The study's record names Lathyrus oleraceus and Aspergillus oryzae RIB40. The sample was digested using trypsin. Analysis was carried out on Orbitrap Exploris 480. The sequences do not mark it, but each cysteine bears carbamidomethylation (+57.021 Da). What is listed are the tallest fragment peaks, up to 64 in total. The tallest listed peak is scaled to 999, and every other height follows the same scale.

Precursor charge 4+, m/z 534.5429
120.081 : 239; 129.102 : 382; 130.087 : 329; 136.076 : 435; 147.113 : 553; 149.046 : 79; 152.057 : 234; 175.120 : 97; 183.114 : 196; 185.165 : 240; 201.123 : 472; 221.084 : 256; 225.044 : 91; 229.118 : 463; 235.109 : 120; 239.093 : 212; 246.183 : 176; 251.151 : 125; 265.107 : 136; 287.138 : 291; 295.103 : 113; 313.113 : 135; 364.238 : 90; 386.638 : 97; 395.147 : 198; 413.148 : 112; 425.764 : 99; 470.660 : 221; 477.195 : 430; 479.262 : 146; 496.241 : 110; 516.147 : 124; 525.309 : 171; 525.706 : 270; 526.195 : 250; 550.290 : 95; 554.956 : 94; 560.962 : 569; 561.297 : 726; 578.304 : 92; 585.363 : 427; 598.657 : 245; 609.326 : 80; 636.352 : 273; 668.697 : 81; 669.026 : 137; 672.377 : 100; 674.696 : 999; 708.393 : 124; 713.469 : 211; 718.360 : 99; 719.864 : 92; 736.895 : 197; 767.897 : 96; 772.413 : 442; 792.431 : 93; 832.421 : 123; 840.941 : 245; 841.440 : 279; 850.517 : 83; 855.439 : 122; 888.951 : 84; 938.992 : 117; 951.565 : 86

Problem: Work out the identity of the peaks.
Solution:
  147.113 y1 +K
  246.183 y2 +V
  585.363 y5 +PEI
  713.469 y6 +K
  850.517 y7 +H
  425.764 y7++
  951.565 y8 +T
  672.377 y12++
  736.895 y13++ +E
  772.413 y14++ +A
  840.941 y15++ +H
  560.962 y15+++
  598.657 y16+++ +L
  636.352 y17+++ +L
  674.696 y18+++ +D
  229.118 b2 +LD
  792.431 b7
  888.951 b16++
  129.102 y1-H2O
  130.087 y1-NH3
  832.421 y15-NH3++
  201.123 a2
  235.109 internal YA
  251.151 internal LH
  364.238 internal LLH
  479.262 internal DLLH
  136.076 imm(Y)
  561.297 y15+++ M+1
  841.440 y15++ M+1

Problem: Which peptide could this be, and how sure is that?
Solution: LDLLHAEGTYATHKPEIVK (prob. 0.99)

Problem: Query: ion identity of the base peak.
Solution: Assignment for m/z 674.696: y18+++, i.e. the last 18 residues (DLLHAEGTYATHKPEIVK), charge 3+.

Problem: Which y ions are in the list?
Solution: y1, y2, y5, y6, y7, y8, y12, y13, y14, y15, y16, y17 and y18.